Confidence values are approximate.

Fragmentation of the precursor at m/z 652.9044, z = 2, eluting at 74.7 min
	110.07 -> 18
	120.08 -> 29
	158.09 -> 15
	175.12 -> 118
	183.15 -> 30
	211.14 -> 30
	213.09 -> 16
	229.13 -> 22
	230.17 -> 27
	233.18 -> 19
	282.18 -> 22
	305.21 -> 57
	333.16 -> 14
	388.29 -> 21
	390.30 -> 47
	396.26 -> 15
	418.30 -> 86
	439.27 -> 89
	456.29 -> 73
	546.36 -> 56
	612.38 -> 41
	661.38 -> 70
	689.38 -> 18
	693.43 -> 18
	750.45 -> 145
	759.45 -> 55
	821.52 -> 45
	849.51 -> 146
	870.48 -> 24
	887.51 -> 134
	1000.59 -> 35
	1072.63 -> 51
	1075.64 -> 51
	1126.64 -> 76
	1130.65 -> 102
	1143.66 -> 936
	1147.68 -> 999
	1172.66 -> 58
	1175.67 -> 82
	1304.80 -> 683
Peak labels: y1 = 175.12; y4 = 456.29; y6 = 612.38; y7 = 759.45; y8 = 887.51; b1 = 418.30; b2 = 546.36; b3 = 693.43; b4 = 750.45; b5 = 849.51; y1-17 = 158.09; y2-17 = 229.13; y4-17 = 439.27; y8-17 = 870.48; a1 = 390.30; a5 = 821.52; parent = 1304.80; internal-PLA = 282.18; internal-QFG = 333.16; immonium F = 120.08; tag ion = 305.21
Possible identities:
- (tmtpro)-IQFGVPLAR (very high)
Mods: a TMTpro tag on the N-terminus; Elemental formula: C55[13C]7H102N14[15N]2O14; Calculated monoisotopic mass: 1303.7937 Da; Explained intensity: 42%; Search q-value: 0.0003; Protein: Glutaryl-CoA dehydrogenase, mitochondrial (Gcdh, A6IY64); Position in protein: 329-337; Species: Rattus norvegicus; Precursor neutral mass: 1303.794 Da

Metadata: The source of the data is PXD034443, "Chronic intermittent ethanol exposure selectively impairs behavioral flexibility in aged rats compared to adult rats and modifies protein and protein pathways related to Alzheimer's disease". The sample originates from Rattus norvegicus. Conditions of this sample: material: hippocampus; time: aged (70 weeks old at start); tmt mix: ethanol gavage and water gavage rats; fraction: 18. Proteolysis: trypsin. Measured on Q Exactive HF.